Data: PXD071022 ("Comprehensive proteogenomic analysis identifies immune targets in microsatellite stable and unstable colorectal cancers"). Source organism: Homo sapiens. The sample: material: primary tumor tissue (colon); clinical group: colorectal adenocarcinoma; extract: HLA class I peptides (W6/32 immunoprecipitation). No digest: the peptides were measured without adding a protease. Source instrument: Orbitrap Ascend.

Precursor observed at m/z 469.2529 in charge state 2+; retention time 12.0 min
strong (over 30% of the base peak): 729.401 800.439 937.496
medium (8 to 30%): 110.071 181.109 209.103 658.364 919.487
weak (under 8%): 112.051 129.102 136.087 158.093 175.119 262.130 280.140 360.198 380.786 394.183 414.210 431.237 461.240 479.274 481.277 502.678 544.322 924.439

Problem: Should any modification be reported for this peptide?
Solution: No modification to report.

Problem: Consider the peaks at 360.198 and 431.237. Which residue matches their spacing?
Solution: Observed 71.039, residue mass 71.037, matched to alanine (A).

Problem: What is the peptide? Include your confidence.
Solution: HAANLAGQR
Est. probability: 0.99

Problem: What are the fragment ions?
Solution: 175.12 = y1 +R; 360.20 = y3 +GQ; 431.24 = y4 +A; 544.32 = y5 +L; 658.36 = y6 +N; 729.40 = y7 +A; 800.44 = y8 +A; 209.10 = b2 +HA; 280.14 = b3 +A; 394.18 = b4 +N; 158.09 = y1-NH3; 414.21 = y4-NH3; 262.13 = b3-H2O; 181.11 = a2; 937.50 = precursor; 110.07 = immonium H

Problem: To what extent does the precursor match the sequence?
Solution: Against the calculated m/z of 469.2518, the error is +2.4 ppm.

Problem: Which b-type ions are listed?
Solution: b2, b3 and b4.

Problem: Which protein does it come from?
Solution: Inactive tyrosine-protein kinase 7 (PTK7, Q13308), residues 392 to 400.